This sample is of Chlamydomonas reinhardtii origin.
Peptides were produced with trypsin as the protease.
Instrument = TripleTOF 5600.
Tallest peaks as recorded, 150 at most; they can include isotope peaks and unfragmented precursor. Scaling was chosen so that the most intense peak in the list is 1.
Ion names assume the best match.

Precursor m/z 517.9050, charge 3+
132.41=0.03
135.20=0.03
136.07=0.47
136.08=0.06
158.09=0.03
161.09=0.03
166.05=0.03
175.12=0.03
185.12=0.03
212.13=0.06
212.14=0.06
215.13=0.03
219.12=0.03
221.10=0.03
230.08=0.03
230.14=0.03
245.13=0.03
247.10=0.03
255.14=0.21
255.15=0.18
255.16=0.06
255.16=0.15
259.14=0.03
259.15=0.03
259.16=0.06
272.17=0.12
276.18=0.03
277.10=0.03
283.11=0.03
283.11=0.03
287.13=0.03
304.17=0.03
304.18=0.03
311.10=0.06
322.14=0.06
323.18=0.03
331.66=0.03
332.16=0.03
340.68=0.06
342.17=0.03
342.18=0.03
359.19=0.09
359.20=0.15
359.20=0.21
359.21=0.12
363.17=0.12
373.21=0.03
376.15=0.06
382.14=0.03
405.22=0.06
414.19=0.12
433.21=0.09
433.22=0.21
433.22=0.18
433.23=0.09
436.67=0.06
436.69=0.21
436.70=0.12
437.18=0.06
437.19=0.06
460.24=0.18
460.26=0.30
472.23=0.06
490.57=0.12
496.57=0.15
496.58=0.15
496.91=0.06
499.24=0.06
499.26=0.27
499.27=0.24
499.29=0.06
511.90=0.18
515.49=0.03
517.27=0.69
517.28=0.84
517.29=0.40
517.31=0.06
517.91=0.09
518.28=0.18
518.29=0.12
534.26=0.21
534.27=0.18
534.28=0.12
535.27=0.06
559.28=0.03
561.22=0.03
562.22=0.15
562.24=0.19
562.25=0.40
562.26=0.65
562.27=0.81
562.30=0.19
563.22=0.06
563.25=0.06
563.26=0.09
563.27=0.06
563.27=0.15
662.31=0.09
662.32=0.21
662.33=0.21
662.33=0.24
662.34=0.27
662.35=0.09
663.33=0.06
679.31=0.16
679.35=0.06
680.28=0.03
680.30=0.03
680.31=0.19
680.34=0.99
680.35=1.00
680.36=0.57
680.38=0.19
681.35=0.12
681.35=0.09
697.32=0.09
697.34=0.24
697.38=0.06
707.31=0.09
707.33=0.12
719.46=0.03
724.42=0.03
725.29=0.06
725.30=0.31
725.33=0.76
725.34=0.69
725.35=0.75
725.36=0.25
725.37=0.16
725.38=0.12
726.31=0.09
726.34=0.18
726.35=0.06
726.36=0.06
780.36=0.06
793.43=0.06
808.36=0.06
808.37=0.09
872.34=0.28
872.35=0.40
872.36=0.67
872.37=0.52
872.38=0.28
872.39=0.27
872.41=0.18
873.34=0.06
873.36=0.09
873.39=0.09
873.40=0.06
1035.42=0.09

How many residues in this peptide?
12 amino acid residues.

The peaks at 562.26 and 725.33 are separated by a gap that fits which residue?
The gap amounts to 163.07; the matching residue is tyrosine (Y) at residue mass 163.06.

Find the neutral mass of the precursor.
A neutral mass of 1550.693 Da follows from (m/z − 1.00728) × 3.

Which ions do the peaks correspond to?
imm. Y (136.07); y1 (175.12); y2-NH3 (255.14); y5++ (259.14); y2 (272.17); a2 (276.18); b2 (304.18); int. YGT (322.14); y6-H2O++ (331.66); y6-NH3++ (332.16); y6++ (340.68); y3-NH3 (342.18); y3 (359.20); b5++ (363.17); a3 (405.22); y7++ (414.19); b3 (433.22); b6++ (436.69); y4 (460.26); p-CH4SO+++ (496.57); y5-H2O (499.26); p-H2O+++ (511.90); a4 (534.27); a4 isotope (535.27); b4 (562.26); y6-H2O (662.33); b11-H2O++ (680.30); y6 (680.34); a5 (697.34); b5-H2O (707.31); b5 (725.33); b6-CH4SO (808.36); b6 (872.36); b7 (1035.42)

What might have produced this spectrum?
RFEEYM(ox)YGTSPR
Match probability: 99%

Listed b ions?
b2, b3, b4, b5, b6 and b7.

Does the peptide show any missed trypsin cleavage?
1, after R1.

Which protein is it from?
Sedoheptulose-1,7-bisphosphatase, chloroplastic (CSBP, P46284), residues 371 to 382 (shared; other genes: 2).